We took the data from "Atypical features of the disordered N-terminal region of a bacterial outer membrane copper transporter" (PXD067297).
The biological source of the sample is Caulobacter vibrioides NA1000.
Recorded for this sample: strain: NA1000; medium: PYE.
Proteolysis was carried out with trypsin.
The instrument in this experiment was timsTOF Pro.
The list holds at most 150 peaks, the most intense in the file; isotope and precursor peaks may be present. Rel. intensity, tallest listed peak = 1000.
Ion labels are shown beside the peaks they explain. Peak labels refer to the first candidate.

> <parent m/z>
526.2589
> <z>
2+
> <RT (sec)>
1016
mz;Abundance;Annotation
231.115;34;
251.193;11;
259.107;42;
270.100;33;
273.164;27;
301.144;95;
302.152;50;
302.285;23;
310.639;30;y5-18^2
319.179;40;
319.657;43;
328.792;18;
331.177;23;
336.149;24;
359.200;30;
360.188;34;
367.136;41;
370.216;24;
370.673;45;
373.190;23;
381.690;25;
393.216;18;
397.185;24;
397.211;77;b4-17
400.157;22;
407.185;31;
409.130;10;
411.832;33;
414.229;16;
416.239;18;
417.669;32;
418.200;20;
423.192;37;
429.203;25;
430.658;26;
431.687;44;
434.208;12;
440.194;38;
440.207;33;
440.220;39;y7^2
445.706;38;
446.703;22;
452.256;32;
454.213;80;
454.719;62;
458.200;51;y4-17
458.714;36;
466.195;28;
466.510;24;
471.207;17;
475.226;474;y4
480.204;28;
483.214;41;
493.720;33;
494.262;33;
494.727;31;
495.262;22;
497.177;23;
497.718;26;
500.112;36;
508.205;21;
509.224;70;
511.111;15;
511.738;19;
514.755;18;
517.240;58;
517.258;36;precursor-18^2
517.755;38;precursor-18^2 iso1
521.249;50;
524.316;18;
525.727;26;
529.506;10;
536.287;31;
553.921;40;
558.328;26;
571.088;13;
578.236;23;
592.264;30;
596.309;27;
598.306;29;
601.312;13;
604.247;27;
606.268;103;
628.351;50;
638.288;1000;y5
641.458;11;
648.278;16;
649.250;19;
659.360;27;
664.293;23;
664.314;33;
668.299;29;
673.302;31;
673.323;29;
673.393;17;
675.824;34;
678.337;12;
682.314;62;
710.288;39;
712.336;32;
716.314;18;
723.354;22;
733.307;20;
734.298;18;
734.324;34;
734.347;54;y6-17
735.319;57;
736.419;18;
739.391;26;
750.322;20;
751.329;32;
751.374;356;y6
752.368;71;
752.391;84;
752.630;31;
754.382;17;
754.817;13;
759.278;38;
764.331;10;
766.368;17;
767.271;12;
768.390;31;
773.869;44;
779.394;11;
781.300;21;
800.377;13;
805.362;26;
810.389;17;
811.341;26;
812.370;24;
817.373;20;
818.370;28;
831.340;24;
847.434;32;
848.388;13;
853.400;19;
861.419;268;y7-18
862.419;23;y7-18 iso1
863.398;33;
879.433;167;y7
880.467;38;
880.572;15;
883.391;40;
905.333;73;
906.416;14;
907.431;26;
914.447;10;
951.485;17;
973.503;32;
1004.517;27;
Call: TAQIYGNER
Confidence in the match: 99%
Elemental formula: C44H70N14O16
Intensity explained: 39%